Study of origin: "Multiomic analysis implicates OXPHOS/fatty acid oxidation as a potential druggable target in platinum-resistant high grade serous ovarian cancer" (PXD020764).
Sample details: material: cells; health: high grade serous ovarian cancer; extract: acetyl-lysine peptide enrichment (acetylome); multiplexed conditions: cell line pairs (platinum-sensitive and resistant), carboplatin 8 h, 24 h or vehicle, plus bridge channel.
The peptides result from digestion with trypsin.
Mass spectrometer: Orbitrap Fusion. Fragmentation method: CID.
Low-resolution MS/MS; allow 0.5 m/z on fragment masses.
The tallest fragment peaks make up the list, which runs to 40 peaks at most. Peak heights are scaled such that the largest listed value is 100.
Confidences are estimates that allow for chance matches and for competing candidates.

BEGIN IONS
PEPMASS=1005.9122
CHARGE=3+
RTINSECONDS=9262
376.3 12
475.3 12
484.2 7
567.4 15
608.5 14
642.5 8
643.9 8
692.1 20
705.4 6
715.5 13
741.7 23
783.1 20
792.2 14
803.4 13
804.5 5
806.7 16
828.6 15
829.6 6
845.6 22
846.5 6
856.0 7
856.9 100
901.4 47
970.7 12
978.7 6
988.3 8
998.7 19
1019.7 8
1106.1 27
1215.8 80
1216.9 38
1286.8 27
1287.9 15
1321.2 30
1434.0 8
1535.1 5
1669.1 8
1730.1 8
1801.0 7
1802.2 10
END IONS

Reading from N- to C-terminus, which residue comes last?
Lysine [K].

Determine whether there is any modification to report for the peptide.
Yes (a TMT 6/10/11-plex tag on the N-terminus, acetylation on K7 and a TMT 6/10/11-plex tag on K24).

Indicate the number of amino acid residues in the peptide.
The peptide has 24 residues.

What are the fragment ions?
376.3 y1 | 475.3 y2 | 705.4 y4 | 806.7 y5 | 1019.7 y7 | 1215.8 y9 | 608.5 y9^2 | 1286.8 y10 | 643.9 y10^2 | 1434.0 y11 | 1535.1 y12 | 715.5 b5 | 828.6 b6 | 998.7 b7 | 642.5 b10^2 | 692.1 b11^2 | 741.7 b12^2 | 792.2 b13^2 | 1730.1 b14 | 1801.0 b15 | 901.4 b15^2 | 783.1 b13-H2O^2 | 856.9 b14-H2O^2 | 970.7 a7 | 829.6 b6 iso1 | 1216.9 y9 iso1 | 1287.9 y10 iso1 | 1802.2 b15 iso1

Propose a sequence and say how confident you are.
{"[+229.1629]-VETGVLK[+42.0106]PGMVVTFAPVNVTTEVK[+229.1629]": "99%"}

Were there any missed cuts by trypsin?
The peptide contains none.

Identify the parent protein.
Elongation factor 1-alpha 1 (EEF1A1, P68104), residues 267 to 290; the same sequence is also encoded elsewhere (other genes: 1).